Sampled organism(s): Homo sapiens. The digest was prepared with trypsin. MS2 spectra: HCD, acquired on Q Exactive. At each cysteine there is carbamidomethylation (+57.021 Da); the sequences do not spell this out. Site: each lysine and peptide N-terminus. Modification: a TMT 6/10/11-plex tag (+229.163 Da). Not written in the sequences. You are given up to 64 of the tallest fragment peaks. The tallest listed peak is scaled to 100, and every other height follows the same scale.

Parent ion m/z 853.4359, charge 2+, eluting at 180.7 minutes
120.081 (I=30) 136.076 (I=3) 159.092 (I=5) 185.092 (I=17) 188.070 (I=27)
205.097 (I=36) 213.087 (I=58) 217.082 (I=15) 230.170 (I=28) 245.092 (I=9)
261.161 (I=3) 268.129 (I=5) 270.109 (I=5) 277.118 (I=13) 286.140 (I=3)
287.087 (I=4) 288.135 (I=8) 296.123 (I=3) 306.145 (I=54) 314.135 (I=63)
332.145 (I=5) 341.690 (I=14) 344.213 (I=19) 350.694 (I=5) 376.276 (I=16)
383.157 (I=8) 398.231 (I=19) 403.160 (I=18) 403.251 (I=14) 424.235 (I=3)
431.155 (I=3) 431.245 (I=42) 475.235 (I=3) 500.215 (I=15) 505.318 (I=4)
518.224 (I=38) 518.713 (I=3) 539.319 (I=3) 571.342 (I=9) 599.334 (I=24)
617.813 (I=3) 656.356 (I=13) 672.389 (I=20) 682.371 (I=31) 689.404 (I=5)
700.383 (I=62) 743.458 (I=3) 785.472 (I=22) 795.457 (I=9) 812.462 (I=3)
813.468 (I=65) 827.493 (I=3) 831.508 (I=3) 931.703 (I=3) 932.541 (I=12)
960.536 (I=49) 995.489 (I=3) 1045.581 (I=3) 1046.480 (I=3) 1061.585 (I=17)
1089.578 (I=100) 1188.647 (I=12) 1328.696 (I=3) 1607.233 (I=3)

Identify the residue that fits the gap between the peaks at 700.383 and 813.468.
Peak-to-peak difference 113.085; matches leucine or isoleucine (L/I), residue mass 113.084.

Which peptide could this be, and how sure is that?
NSPATLFEVPDTW [99%]

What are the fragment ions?
b8 (1089.578), b6 (813.468), int. PDT (314.135), b5 (700.383), int. PD (213.087), y2 (306.145), b7 (960.536), b2 (431.245), y4 (518.224), y1 (205.097), b5-H2O (682.371), immonium F (120.081), cleaved tag (230.170), b4 (599.334), a6 (785.472), a5 (672.389), b1 (344.213), y3-H2O (403.160), a8 (1061.585), int. SP (185.092), y4-H2O (500.215), int. DT (217.082), a2 (403.251), int. FE (277.118), b9 (1188.647), a7 (932.541), b6-H2O (795.457), a4 (571.342), y2-H2O (288.135), immonium W (159.092), int. LF (261.161), int. PDT-H2O (296.123)

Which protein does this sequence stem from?
Poly(A)-specific ribonuclease PARN (PARN, O95453), residues 627 to 639.

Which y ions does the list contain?
y1, y2 and y4.

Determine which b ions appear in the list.
b1, b2, b4, b5, b6, b7, b8 and b9.